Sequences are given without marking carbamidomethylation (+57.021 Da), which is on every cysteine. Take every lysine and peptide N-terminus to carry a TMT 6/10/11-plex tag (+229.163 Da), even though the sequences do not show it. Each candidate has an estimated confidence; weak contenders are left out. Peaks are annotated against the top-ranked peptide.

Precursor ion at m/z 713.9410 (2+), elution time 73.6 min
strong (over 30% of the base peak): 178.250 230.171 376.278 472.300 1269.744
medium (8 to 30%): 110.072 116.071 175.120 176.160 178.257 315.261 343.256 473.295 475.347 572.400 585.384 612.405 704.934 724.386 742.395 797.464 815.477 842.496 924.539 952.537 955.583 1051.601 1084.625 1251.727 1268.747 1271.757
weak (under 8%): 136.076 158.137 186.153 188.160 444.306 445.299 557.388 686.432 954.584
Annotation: {"y1+": 376.278, "y2+": 475.347, "y3+": 612.405, "y5+": 842.496, "y6+": 955.583, "y7+": 1084.625, "b1+": 343.256, "b2+": 472.300, "b3+": 585.384, "b5+": 815.477, "b6+": 952.537, "b7+": 1051.601, "b5-H2O+": 797.464, "a1+": 315.261, "a2+": 444.306, "a3+": 557.388, "a6+": 924.539, "precursor-H2O++": 704.934, "immonium H": 110.072, "whole tag": 230.171}
Potential peptides:
- IEIETHVK (0.98)
Modifications: only the fixed ones | Precursor error: +5.4 ppm | Explained intensity: 63% | Cleavages seen: 6 of 7 | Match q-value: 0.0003 | Precursor neutral mass: 1425.867 Da | Order not fixed by the main ion series: E4-T5

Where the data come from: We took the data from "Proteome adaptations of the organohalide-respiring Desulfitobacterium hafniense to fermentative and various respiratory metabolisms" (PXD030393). Source species: Desulfitobacterium hafniense DCB-2. Sample details: strain: DCB-2; material: cells; extract: OFF-Gel peptide fraction; fraction: 05. Protease used: trypsin. MS2 spectra: HCD, acquired on Orbitrap Fusion Lumos.